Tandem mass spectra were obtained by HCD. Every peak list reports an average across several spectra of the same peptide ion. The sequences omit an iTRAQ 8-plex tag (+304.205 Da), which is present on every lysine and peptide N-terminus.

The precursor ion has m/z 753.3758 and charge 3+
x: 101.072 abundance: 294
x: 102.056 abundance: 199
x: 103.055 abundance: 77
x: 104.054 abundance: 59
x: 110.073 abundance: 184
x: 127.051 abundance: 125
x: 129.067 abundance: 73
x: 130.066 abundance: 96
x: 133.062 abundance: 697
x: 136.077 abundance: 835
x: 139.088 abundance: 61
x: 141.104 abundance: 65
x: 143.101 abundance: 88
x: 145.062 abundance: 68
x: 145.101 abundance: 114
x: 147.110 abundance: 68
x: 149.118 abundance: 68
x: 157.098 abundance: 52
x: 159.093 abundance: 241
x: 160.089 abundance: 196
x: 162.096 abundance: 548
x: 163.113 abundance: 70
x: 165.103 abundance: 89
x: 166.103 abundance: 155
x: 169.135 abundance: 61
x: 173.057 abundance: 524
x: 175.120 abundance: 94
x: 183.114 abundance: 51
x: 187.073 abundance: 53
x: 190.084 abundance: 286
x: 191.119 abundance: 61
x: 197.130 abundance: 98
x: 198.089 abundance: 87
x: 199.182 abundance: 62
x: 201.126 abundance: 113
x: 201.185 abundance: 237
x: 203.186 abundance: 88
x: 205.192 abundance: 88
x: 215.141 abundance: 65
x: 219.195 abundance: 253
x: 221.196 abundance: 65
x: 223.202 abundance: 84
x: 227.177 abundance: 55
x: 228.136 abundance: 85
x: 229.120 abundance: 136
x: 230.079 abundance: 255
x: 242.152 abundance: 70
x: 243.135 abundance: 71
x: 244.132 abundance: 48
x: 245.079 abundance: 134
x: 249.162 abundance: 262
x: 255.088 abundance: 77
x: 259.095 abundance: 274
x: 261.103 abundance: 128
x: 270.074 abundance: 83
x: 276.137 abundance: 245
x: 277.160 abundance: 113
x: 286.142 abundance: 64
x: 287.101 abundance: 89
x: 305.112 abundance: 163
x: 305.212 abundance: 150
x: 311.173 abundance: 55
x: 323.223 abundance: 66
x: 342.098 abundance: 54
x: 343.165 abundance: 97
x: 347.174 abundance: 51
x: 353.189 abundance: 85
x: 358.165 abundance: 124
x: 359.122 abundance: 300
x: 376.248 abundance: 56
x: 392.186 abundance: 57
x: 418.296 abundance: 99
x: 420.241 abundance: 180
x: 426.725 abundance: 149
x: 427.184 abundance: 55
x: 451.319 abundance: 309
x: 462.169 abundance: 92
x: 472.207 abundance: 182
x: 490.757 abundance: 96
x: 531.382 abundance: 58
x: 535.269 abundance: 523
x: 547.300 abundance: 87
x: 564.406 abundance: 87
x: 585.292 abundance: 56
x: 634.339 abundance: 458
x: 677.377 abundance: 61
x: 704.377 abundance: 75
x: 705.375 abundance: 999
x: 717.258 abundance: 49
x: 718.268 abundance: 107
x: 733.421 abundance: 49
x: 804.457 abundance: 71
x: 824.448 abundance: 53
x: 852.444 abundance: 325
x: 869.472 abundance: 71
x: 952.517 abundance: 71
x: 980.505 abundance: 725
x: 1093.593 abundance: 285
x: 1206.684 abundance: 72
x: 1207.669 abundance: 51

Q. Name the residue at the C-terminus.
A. Asparagine, N.

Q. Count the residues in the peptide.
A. It has 17 residues.

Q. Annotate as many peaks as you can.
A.
- 133.062: y1
- 190.084: y2
- 305.112: y3
- 420.241: b1
- 535.269: b2
- 634.339: b3
- 705.375: b4
- 852.444: b5
- 980.505: b6
- 1093.593: b7
- 1206.684: b8
- 173.057: y2-NH3
- 287.101: y3-H2O
- 677.377: a4
- 824.448: a5
- 952.517: a6
- 286.142: internal DVA
- 343.165: internal IND
- 347.174: internal AFQ
- 358.165: internal DEL
- 359.122: internal NDE
- 392.186: internal YLD
- 472.207: internal INDE
- 101.072: Q immonium
- 102.056: E immonium
- 136.077: Y immonium
- 305.212: intact tag
- 1207.669: b8 isotope

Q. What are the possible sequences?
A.
1) DDVAFQIINDELYLDGN [99%]

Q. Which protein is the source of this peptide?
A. Glutamate decarboxylase alpha (gadA, P69908), residues 39 to 55; it is shared, with other genes numbering 1.

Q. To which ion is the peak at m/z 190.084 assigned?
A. m/z 190.084: y2, the last 2 residues (GN), charge 1+.